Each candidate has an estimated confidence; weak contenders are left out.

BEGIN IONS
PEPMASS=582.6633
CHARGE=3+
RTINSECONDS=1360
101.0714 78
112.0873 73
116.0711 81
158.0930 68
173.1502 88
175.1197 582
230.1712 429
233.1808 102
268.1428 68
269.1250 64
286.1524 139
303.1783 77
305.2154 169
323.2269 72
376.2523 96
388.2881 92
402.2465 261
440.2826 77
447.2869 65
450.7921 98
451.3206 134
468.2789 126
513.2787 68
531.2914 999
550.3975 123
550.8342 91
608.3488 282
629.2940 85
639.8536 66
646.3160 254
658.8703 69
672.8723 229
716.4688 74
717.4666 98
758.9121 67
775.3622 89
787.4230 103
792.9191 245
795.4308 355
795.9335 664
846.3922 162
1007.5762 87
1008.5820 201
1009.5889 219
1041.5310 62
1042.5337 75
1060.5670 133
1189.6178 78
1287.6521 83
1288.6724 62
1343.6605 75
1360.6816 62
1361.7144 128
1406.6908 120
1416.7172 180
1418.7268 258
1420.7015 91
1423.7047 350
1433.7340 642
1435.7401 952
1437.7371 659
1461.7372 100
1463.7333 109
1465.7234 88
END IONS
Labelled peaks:
175.1197,y(1) +R
303.1783,y(2) +Q
402.2465,y(3) +V
531.2914,y(4) +E
646.3160,y(5) +D
775.3622,y(6) +E
846.3922,y(7) +A
639.8536,y(8)++ +K(tmtpro)
468.2789,b(1) +(tmtpro)-Y
450.7921,b(2)++ +K(tmtpro)
550.8342,b(4)++ +AE
608.3488,b(5)++ +D
672.8723,b(6)++ +E
158.0930,y(1)-NH3
286.1524,y(2)-NH3
513.2787,y(4)-H2O
629.2940,y(5)-NH3
440.2826,a(1)
101.0714,imm(Q)
112.0873,imm(R-NH3)
305.2154,cleaved tag
Top candidate: (tmtpro)-YK(tmtpro)AEDEVQR
Reliability: confident, 99%
Mods: a TMTpro tag on the N-terminus and a TMTpro tag on K2 | Elemental formula: C64[13C]14H126N16[15N]4O24 | Monoisotopic mass: 1744.9605 Da | Cleavages seen: 8 of 8 | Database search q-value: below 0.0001 | Neutral mass: 1744.968 Da | Order not shown by the fragments: none

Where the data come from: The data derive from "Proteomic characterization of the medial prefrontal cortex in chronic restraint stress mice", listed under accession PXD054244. This one is from Mus musculus. The sample: material: medial prefrontal cortex. The protease used was trypsin. Analysis was carried out on Orbitrap Fusion Lumos.